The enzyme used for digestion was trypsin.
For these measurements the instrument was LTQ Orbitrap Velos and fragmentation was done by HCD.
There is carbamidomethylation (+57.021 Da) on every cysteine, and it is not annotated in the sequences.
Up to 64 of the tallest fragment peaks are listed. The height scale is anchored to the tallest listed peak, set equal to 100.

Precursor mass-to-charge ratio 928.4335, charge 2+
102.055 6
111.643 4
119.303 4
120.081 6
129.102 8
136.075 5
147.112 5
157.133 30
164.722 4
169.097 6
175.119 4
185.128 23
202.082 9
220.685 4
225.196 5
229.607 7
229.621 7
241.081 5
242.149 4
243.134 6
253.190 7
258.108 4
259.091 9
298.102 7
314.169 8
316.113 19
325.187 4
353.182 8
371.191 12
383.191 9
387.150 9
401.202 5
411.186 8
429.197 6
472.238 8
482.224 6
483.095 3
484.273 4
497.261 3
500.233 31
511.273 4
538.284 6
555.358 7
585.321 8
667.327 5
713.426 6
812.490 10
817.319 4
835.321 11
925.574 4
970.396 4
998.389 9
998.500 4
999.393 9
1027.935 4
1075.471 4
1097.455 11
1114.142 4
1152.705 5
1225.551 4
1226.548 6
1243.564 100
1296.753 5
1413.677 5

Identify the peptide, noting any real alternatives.
AIEEGIPAFTCEEYVK
ID confidence: fairly high, 90%

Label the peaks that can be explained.
imm(E) at 102.055; imm(F) at 120.081; y1-H2O+ at 129.102; imm(Y) at 136.075; y1+ at 147.112; a2+ at 157.133; internal PA at 169.097; b2+ at 185.128; internal EE-H2O at 241.081; internal IE at 243.134; internal EE at 259.091; internal EEG-H2O at 298.102; b3+ at 314.169; internal EEG at 316.113; internal IEEG at 429.197; a5+ at 472.238; b5-H2O+ at 482.224; b5+ at 500.233; y4+ at 538.284; y5+ at 667.327; y8+ at 1075.471; y10-H2O+ at 1225.551; y10-H2O+ M+1 at 1226.548; y10+ at 1243.564; y12+ at 1413.677

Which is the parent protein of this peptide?
Exosome complex exonuclease RRP44 (DIS3, Q9Y2L1), residues 184 to 199.

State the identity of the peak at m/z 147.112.
The ion y1+ gives the peak at m/z 147.112; it corresponds to the last residue (K), charge 1+.

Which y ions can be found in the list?
y1, y4, y5, y8, y10 and y12.

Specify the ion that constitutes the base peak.
m/z 1243.564 is y10+: the last 10 residues (PAFTCEEYVK), charge 1+.